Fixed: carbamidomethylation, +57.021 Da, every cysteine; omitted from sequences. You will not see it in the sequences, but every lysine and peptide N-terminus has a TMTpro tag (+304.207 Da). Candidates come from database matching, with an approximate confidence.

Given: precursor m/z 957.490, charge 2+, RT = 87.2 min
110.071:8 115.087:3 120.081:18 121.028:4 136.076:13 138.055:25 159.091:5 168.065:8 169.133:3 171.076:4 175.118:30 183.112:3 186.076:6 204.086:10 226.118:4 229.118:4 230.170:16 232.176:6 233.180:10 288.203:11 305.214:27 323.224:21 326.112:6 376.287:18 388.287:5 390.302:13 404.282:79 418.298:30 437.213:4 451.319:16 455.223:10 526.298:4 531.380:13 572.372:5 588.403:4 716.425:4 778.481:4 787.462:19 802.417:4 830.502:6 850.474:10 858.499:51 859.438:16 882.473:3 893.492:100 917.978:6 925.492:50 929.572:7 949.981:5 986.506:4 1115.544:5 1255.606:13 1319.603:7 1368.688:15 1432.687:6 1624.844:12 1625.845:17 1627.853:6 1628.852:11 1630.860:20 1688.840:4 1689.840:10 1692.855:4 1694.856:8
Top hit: LLGM[+15.9949]ETM[+15.9949]AWQEIR
Match probability: 90%
Bonds covered: 6 of 12; Protein: Complement C2 (C2, P06681); Residues: 356-368; Species: Homo sapiens
Ion assignments:
  175.12 y(1) +R
  288.20 y(2) +I
  802.42 y(6)
  418.30 b(1) +L
  531.38 b(2) +L
  588.40 b(3) +G
  986.51 y(8)-CH4SO
  1115.54 y(9)-CH4SO
  1319.60 y(11)-CH4SO
  1432.69 y(12)-CH4SO
  390.30 a(1)
  925.49 precursor-CH4SO++
  159.09 immonium W
  305.21 intact tag

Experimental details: The analysed material came from Homo sapiens. Cleaved with trypsin. Run on Orbitrap Exploris 480, fragmented with HCD.